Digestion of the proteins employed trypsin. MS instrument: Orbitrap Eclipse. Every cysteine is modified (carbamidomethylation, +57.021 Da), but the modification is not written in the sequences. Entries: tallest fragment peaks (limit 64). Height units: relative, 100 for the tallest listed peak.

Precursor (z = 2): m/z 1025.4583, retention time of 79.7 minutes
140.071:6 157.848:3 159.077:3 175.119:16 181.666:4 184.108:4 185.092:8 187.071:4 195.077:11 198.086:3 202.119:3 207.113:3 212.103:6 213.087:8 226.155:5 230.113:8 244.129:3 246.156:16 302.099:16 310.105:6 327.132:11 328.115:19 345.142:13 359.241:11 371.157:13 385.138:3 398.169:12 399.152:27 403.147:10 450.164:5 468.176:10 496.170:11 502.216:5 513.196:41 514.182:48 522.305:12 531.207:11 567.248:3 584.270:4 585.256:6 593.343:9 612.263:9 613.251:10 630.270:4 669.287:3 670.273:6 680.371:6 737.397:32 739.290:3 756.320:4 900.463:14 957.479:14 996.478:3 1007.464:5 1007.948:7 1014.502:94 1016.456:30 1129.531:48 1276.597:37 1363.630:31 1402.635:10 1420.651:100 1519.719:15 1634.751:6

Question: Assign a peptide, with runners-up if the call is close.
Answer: QTDADVGSFDGGYGSAYLAR
How sure: 99%
Competing matches: -

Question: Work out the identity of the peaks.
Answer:
175.119,y1
246.156,y2
359.241,y3
522.305,y4
593.343,y5
680.371,y6
737.397,y7
900.463,y8
957.479,y9
1014.502,y10
1129.531,y11
1276.597,y12
1363.630,y13
1420.651,y14
1519.719,y15
1634.751,y16
230.113,b2
345.142,b3
531.207,b5
630.270,b6
1402.635,y14-H2O
212.103,b2-H2O
213.087,b2-NH3
327.132,b3-H2O
328.115,b3-NH3
398.169,b4-H2O
399.152,b4-NH3
513.196,b5-H2O
514.182,b5-NH3
612.263,b6-H2O
613.251,b6-NH3
669.287,b7-H2O
670.273,b7-NH3
756.320,b8-H2O
202.119,a2
1016.456,precursor-H2O^2
159.077,int(SA)
187.071,int(DA)
244.129,int(VGS)
302.099,int(DAD)
403.147,int(TDAD)

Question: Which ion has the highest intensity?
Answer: The peak at m/z 1420.651 is the ion y14, which here means the last 14 residues (GSFDGGYGSAYLAR), charge 1+.

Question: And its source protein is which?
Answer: 1,4-dihydroxy-2-naphthoyl-CoA synthase (menB, P9WNP5), residues 183 to 202.